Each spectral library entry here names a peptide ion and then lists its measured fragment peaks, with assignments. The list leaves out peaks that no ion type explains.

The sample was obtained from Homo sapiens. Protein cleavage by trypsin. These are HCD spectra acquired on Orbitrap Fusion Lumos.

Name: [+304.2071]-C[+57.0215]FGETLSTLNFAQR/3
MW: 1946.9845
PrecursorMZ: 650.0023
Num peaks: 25
120.081 26 imm. F
175.119 21 y1
187.071 13 int GE
286.151 9 y2-NH3
303.177 9 y2
305.214 55 cleaved tag
374.215 18 y3
465.245 55 b1
521.283 17 y4
584.318 7 a2
612.314 43 b2
618.299 12 y5-NH3
635.326 62 y5
669.335 44 b3
748.410 36 y6
770.383 10 a4
798.378 81 b4
849.457 41 y7
871.429 8 a5
881.415 45 b5-H2O
899.425 56 b5
936.489 100 y8
1012.509 7 b6
1049.573 18 y9
1150.621 9 y10
How sure: 0.99

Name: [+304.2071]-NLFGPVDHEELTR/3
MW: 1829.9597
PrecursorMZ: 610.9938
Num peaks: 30
110.071 27 imm. H
120.081 67 imm. F
155.081 7 int GP
175.119 19 y1
253.093 9 int DH
312.155 9 int PVD
369.177 9 int GPVD
389.251 16 y3
392.701 25 y6++
419.258 63 b1
450.215 13 y7++
504.347 23 a2
518.294 30 y4
532.342 100 b2
548.275 20 y9++
576.786 14 y10++
577.288 17 y10++ 13C
647.336 53 y5
651.416 11 a3
679.411 42 b3
721.866 7 b10++
736.432 95 b4
784.395 71 y6
899.422 56 y7
998.490 21 y8
1047.580 17 b7
1095.543 25 y9
1152.564 46 y10
1299.633 15 y11
1300.635 17 y11 13C
How sure: 0.99

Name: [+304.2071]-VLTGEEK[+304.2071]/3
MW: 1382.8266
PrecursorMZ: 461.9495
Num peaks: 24
141.066 9 int TG-H2O
159.077 15 int TG
187.071 16 int GE
226.164 8 y1++
281.680 16 y2-H2O++
288.119 4 int TGE
305.215 24 cleaved tag
376.289 22 a1
404.284 100 b1
451.321 83 y1
489.373 5 a2
517.368 57 b2
562.353 17 y2-H2O
580.363 45 y2
600.405 7 b3-H2O
618.415 22 b3
657.426 6 b4-H2O
675.437 30 b4
691.396 3 y3-H2O
709.406 6 y3
748.416 3 y4-H2O
766.427 10 y4
776.484 4 a5
804.479 12 b5
How sure: 0.99

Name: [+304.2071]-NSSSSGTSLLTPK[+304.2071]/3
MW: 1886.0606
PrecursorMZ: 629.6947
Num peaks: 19
215.139 6 int LT
274.690 22 y2++
305.215 4 cleaved tag
451.321 28 y1
548.374 100 y2
593.322 11 b3
649.422 25 y3
662.344 5 b4-H2O
680.355 12 b4
744.495 5 y4-H2O
762.505 9 y4
767.387 11 b5
824.408 13 b6
907.445 5 b7-H2O
925.455 10 b7
994.477 33 b8-H2O
1012.487 23 b8
1107.561 7 b9-H2O
1125.571 13 b9
How sure: 0.99

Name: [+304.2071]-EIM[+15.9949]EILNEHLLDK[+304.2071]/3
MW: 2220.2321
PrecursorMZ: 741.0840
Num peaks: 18
110.071 58 imm. H
434.257 19 b1
451.320 84 y1
465.291 30 y5++
519.347 24 a2
547.341 20 b2
566.347 66 y2
679.431 100 y3
715.370 19 b9++
715.870 20 b9++ 13C
759.421 23 b4-CH4SO
792.515 57 y4
823.420 39 b4
872.504 26 b5-CH4SO
929.574 22 y5
936.503 24 b5
1228.675 22 b8-CH4SO
1292.673 25 b8
How sure: 0.99

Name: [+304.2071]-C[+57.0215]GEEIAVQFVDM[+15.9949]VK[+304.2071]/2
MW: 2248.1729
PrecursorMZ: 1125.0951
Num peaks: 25
305.214 22 cleaved tag
451.320 100 y1
465.245 30 b1
550.389 24 y2
633.425 38 y3-CH4SO
651.308 30 b3
697.423 25 y3
748.452 29 y4-CH4SO
780.352 59 b4
812.450 18 y4
847.519 18 y5-CH4SO
865.439 14 a5
893.436 66 b5
964.473 70 b6
994.590 23 y6-CH4SO
1063.540 56 b7
1064.544 58 b7 13C
1122.647 18 y7-CH4SO
1191.599 31 b8
1192.603 44 b8 13C
1292.752 15 y9-CH4SO
1293.755 16 y9-CH4SO 13C
1437.734 16 b10
1438.738 20 b10 13C
1439.739 26 b10 13C2
How sure: 0.99